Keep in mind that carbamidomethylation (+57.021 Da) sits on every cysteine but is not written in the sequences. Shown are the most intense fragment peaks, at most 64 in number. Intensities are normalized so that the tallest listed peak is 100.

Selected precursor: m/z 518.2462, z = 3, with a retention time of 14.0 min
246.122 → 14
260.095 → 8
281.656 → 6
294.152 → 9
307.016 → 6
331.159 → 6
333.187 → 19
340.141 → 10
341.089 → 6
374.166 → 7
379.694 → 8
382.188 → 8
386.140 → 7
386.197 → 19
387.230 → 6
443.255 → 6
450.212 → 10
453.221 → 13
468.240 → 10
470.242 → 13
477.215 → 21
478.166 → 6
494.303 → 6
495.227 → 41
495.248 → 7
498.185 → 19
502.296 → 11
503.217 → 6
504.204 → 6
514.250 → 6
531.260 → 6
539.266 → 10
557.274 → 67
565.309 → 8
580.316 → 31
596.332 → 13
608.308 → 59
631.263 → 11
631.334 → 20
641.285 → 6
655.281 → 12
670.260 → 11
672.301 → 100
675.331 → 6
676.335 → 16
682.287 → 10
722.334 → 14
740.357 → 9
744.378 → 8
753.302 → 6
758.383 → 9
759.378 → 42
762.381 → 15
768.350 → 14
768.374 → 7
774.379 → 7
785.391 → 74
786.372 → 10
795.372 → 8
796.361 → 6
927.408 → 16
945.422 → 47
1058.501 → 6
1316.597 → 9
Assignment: HVGSNLCLDSHSAR [near certain, 99%]
Chemical formula: C62H101N23O22S
Calculated mass: 1551.7212 Da
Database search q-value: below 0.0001
Neutral mass: 1551.717 Da
Peak labels:
  333.187 y3
  470.242 y4
  557.274 y5
  672.301 y6
  785.391 y7
  945.422 y8
  1058.501 y9
  1316.597 y12
  294.152 b3
  495.227 b5
  608.308 b6
  768.350 b7
  453.221 y4-NH3
  539.266 y5-H2O
  655.281 y6-NH3
  768.374 y7-NH3
  927.408 y8-H2O
  477.215 b5-H2O
  580.316 a6

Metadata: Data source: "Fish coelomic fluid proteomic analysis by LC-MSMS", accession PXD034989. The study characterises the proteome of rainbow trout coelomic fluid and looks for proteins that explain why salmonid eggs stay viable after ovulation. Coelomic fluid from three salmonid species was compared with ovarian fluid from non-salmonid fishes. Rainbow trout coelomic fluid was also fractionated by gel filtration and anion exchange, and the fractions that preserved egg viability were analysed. Cleaved with trypsin. Mass spectrometer: timsTOF Pro.